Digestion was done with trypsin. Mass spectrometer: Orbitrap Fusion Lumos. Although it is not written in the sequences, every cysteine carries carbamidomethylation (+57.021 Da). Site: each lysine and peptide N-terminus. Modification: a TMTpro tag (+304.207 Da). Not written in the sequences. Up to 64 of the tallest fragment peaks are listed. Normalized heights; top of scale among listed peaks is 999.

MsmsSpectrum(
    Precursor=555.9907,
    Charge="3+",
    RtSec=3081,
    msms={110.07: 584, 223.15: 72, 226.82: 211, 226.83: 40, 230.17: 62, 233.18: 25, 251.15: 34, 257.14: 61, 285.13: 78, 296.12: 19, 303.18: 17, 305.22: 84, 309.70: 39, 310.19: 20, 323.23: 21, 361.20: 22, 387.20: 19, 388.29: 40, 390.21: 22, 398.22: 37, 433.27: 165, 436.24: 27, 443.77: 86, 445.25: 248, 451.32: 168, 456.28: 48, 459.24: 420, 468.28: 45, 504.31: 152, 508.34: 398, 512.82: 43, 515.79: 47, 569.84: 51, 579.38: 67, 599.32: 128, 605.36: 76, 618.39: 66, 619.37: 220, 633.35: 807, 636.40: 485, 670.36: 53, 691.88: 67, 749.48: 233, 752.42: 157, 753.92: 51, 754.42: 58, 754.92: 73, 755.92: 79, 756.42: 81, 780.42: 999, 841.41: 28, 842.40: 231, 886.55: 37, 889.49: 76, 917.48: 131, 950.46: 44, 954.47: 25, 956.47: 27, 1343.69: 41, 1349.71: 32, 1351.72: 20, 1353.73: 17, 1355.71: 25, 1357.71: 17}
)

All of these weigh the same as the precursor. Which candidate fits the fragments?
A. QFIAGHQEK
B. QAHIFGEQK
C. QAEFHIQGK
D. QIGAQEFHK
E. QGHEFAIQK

Select C (QAEFHIQGK).

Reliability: very high
Assigned peaks: y(1) (451.32), y(2) (508.34), y(3) (636.40), y(4) (749.48), y(5) (886.55), y(5)^2 (443.77), b(1) (433.27), b(2) (504.31), b(3) (633.35), b(4) (780.42), b(5) (917.48), b(5)^2 (459.24), b(6)^2 (515.79), y(3)-18 (618.39), y(3)-17 (619.37), y(3)-17^2 (310.19), b(8)-18^2 (599.32), a(3) (605.36), a(4) (752.42), a(5) (889.49), internal HI-28 (223.15), internal HI (251.15), internal FH-28 (257.14), internal FH (285.13), internal FHI (398.22), Imm-H (110.07), intact tag (305.22)